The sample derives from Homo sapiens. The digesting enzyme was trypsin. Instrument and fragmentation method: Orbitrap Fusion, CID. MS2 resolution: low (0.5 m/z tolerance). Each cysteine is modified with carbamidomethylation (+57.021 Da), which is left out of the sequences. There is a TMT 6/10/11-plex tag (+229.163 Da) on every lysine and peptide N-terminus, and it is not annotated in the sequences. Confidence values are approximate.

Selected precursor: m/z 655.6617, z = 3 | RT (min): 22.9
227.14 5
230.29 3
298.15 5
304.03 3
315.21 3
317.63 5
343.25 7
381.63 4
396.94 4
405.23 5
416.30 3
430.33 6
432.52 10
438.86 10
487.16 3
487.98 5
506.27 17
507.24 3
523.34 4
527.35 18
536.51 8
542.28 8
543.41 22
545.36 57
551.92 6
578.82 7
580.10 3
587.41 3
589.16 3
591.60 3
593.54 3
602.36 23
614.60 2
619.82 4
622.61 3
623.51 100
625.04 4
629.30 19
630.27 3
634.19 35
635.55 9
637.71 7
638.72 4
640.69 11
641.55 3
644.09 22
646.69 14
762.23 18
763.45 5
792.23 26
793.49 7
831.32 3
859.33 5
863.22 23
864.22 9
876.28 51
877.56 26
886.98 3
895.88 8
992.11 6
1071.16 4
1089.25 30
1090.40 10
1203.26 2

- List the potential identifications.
  1. IYQQNPEAYSHTER - 99%

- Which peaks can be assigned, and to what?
  y2 304.03 | y5 629.30 | y6 792.23 | y7 863.22 | y7++ 432.52 | y9 1089.25 | y9++ 545.36 | y10++ 602.36 | b2 506.27 | b3 634.19 | b4 762.23 | b5 876.28 | b12++ 831.32 | b13++ 895.88 | b5-NH3 859.33 | b2 iso1 507.24 | y5 iso1 630.27 | y7 iso1 864.22 | y9 iso1 1090.40

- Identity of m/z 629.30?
  The m/z 629.30 peak is y5, meaning the last 5 residues (SHTER), charge 1+.

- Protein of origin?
  Xylulose kinase (XYLB, O75191), residues 179 to 192.

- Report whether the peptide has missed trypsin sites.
  No missed sites.

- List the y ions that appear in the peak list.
  y2, y5, y6, y7, y9 and y10.